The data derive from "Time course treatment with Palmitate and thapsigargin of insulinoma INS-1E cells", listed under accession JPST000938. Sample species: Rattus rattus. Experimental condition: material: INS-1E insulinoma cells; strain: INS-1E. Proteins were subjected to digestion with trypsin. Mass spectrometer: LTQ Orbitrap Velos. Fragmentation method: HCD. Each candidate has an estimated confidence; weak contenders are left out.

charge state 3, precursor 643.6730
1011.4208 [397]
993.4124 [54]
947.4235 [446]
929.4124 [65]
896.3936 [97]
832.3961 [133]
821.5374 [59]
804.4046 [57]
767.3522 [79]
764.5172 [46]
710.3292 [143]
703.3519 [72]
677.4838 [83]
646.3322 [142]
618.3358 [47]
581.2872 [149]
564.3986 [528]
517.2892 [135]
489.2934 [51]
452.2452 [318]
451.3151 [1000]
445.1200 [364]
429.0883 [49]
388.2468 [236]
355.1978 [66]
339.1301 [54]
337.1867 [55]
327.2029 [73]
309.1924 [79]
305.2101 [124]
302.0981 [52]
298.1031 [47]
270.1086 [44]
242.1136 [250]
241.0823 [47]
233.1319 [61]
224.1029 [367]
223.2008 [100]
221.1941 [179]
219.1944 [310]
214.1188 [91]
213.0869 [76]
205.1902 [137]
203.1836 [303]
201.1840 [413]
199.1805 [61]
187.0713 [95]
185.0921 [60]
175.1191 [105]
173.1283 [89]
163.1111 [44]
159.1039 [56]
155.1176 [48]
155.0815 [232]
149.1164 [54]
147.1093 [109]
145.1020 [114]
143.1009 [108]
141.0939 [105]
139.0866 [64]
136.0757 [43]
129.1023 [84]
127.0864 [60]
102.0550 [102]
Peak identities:
451.3151: y1 +K(itraq8)
564.3986: y2 +I
677.4838: y3 +L
764.5172: y4 +S
821.5374: y5 +G
452.2452: b1 +(itraq8)-M(ox)
581.2872: b2 +E
710.3292: b3 +E
767.3522: b4 +G
896.3936: b5 +E
1011.4208: b6 +D
517.2892: b2-CH4SO
646.3322: b3-CH4SO
703.3519: b4-CH4SO
832.3961: b5-CH4SO
947.4235: b6-CH4SO
993.4124: b6-H2O
224.1029: internal-PGS-H2O
242.1136: internal-PGS
270.1086: internal-DPG
302.0981: internal-GED
355.1978: internal-PGSL
102.0550: immonium E
305.2101: whole tag
Peptide candidates:
1) (itraq8)-M(ox)EEGEDPGSLIK(itraq8): 99%
Chemical formula: C68[13C]14H137N19[15N]2O29S
Calculated monoisotopic mass: 1928.0022 Da
Error: -2.6 ppm
Intensity explained: 52%
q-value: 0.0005
Protein: Transmembrane protein 205 (Tmem205, A6JNV8)
Precursor neutral mass: 1927.997 Da
Residues whose order the peaks leave open: none